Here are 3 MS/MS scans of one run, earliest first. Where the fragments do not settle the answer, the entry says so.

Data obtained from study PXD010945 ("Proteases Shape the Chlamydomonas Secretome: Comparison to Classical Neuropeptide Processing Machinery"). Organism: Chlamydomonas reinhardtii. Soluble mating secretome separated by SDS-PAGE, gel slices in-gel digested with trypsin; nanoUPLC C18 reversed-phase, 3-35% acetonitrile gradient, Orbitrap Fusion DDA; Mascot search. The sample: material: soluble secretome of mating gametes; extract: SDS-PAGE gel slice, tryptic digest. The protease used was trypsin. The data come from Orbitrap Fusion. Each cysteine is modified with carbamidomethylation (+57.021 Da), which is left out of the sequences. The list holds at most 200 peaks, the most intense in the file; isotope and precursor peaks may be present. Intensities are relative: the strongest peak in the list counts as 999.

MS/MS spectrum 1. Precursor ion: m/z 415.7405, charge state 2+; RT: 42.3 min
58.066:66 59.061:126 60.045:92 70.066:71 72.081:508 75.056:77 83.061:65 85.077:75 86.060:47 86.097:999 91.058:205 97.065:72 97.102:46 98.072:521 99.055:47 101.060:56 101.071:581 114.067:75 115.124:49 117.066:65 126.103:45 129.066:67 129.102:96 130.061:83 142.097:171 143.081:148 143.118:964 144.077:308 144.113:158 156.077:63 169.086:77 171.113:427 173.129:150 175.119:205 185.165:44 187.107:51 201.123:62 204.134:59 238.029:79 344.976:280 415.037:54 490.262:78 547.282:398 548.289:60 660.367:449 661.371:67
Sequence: no peptide assigned

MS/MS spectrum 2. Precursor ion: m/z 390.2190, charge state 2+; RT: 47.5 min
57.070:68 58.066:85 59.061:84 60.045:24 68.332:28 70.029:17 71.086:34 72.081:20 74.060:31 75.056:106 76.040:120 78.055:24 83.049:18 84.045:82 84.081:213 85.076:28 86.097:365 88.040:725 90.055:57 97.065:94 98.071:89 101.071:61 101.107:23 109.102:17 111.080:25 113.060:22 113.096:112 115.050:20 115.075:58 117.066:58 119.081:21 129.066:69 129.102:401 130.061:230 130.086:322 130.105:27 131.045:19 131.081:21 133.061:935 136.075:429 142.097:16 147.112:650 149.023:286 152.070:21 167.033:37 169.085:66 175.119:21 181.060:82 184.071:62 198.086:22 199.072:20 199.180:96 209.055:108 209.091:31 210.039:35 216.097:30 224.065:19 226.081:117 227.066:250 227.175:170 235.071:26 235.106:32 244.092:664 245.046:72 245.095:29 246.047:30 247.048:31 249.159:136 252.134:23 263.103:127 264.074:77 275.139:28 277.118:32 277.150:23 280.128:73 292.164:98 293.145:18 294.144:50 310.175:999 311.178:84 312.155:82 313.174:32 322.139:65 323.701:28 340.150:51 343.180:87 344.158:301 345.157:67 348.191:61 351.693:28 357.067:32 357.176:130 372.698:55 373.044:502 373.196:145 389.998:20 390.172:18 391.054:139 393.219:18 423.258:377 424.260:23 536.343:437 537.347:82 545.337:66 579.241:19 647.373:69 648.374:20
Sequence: no reliable match

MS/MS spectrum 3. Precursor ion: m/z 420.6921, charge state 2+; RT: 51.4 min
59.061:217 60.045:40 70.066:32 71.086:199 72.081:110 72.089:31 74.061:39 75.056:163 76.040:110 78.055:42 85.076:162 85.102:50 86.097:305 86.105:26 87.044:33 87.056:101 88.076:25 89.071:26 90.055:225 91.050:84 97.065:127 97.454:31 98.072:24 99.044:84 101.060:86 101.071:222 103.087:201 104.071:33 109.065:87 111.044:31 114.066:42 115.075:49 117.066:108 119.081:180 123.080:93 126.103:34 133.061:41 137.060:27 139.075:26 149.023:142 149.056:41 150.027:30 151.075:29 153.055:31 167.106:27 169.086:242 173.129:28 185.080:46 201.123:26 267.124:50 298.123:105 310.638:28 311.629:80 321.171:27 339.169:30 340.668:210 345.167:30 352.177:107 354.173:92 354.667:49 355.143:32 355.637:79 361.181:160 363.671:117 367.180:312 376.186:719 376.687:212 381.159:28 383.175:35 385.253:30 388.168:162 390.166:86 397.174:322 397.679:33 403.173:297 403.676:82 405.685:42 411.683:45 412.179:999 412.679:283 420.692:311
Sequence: not identified